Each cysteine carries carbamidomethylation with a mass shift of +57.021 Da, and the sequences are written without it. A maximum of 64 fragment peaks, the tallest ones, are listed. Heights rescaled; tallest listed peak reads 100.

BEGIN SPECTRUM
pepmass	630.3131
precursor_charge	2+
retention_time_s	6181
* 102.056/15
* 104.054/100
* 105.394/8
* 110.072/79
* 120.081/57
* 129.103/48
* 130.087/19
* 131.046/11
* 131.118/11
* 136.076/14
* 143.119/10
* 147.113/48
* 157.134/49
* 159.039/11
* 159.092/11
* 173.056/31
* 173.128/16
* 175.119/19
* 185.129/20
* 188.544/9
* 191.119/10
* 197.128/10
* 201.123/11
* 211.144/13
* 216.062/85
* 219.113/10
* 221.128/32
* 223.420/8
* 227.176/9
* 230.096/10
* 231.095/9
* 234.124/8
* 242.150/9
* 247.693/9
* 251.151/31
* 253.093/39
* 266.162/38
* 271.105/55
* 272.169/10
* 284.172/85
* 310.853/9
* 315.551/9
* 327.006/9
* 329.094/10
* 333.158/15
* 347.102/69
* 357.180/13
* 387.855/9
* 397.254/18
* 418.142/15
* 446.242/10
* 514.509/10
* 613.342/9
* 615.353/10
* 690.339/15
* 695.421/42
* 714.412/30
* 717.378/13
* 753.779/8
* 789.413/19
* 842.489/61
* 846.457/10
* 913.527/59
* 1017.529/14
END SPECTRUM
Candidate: [Carbamyl]-DGMAFNALIHK
Estimated confidence: 80%
Could also be: none close
Observed mass: 1258.612 Da
Peak assignments: 147.113 is y1, 284.172 is y2, 397.254 is y3, 695.421 is y6, 842.489 is y7, 913.527 is y8, 159.039 is b1, 216.062 is b2, 347.102 is b3, 418.142 is b4, 129.103 is y1-18, 130.087 is y1-17, 266.162 is y2-18, 329.094 is b3-18, 131.046 is a1, 157.134 is internal AL-28, 185.129 is internal AL, 191.119 is internal AF-28, 219.113 is internal AF, 227.176 is internal LI, 251.151 is internal IH, 333.158 is internal AFN, 446.242 is internal FNAL, 104.054 is M immonium, 110.072 is H immonium, 120.081 is F immonium

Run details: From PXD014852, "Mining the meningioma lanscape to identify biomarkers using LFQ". Organism: Homo sapiens. Sample details: material: brain tumor tissue; clinical group: meningioma. Peptides were generated by digestion with trypsin. These are HCD spectra acquired on Q Exactive.